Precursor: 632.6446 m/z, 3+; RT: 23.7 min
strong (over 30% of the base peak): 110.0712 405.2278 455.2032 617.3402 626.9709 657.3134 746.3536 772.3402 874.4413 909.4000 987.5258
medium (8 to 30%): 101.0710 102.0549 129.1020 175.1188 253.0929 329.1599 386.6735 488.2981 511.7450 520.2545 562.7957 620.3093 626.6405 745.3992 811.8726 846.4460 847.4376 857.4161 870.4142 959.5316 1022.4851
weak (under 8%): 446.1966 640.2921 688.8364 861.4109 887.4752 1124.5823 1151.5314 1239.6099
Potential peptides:
#1 RFAIEQEIHDHDMVR: 99%
Molecular formula: C81H126N26O25S
Monoisotopic mass: 1894.9108 Da
Explained intensity: 97%
Matched peaks:
ion	m/z
b(7)	874.4413
y(6)	772.3402
y(5)	657.3134
y(7)	909.4000
y(7)++	455.2032
imm H	110.0712
precursor-NH3+++	626.9709
b(8)	987.5258
b(12)++	746.3536
b(5)	617.3402
y(3)	405.2278
precursor-H2O+++	626.6405
b(10)++	620.3093
y(1)	175.1188
y(8)++	511.7450
b(6)	745.3992
a(8)	959.5316
a(7)	846.4460
b(4)	488.2981
HD internal	253.0929
y(4)	520.2545
imm E	102.0549
b(9)++	562.7957
b(13)++	811.8726
y(8)	1022.4851
imm Q	101.0710
y(14)++	870.4142
b(7)-NH3	857.4161
y(6)++	386.6735
y(5)++	329.1599
b(14)++	861.4109
b(10)	1239.6099
y(10)++	640.2921
y(7)-H2O++	446.1966
b(9)	1124.5823
y(9)	1151.5314
b(11)++	688.8364

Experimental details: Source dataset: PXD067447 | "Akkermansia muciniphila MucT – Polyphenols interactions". Source organism: Akkermansia muciniphila ATCC BAA-835. Sample details: strain: MucT (ATCC BAA-835); material: cells; medium: basal medium; treatment: vehicle control; time: 21 h. The peptides come from proteins digested with trypsin. Fragmentation: HCD; instrument: Orbitrap Exploris 480.